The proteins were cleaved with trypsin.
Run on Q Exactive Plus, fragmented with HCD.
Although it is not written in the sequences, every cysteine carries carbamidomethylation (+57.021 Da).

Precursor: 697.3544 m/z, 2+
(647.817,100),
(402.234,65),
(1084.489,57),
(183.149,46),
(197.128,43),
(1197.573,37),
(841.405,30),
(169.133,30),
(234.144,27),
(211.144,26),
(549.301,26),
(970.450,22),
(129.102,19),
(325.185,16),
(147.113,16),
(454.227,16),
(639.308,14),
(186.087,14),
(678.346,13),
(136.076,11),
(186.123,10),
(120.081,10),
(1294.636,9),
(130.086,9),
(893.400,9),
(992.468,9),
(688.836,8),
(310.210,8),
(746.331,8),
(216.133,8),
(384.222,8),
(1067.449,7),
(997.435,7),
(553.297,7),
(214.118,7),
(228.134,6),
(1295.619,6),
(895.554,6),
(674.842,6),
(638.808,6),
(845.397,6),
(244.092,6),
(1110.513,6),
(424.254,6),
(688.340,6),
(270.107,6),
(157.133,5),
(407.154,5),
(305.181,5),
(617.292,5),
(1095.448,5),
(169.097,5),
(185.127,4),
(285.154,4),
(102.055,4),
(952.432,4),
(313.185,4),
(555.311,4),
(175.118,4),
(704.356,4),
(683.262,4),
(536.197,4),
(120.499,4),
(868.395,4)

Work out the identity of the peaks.
m/z 102.055: E immonium
m/z 120.081: F immonium
m/z 129.102: y1-H2O
m/z 130.086: y1-NH3
m/z 136.076: Y immonium
m/z 147.113: y1
m/z 169.097: internal PA
m/z 169.133: a2
m/z 183.149: internal PL-CO
m/z 197.128: b2
m/z 211.144: internal PL
m/z 216.133: y2-H2O
m/z 228.134: internal LN
m/z 234.144: y2
m/z 244.092: internal NE
m/z 305.181: y3
m/z 310.210: b3
m/z 325.185: internal PLN
m/z 384.222: y4-H2O
m/z 402.234: y4
m/z 407.154: internal NEY
m/z 424.254: b4
m/z 454.227: internal PLNE
m/z 536.197: internal NEYE
m/z 549.301: y5
m/z 553.297: b5
m/z 617.292: internal PLNEY
m/z 638.808: y11-H2O(2+)
m/z 639.308: y11-NH3(2+)
m/z 647.817: y11(2+)
m/z 678.346: y6
m/z 688.340: p-H2O(2+)
m/z 688.836: p-NH3(2+)
m/z 746.331: internal PLNEYE
m/z 841.405: y7
m/z 845.397: b7
m/z 952.432: y8-H2O
m/z 970.450: y8
m/z 992.468: b8
m/z 1084.489: y9
m/z 1197.573: y10
m/z 1294.636: y11

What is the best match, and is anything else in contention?
VPLNEYEFPASK (very strong, 99%)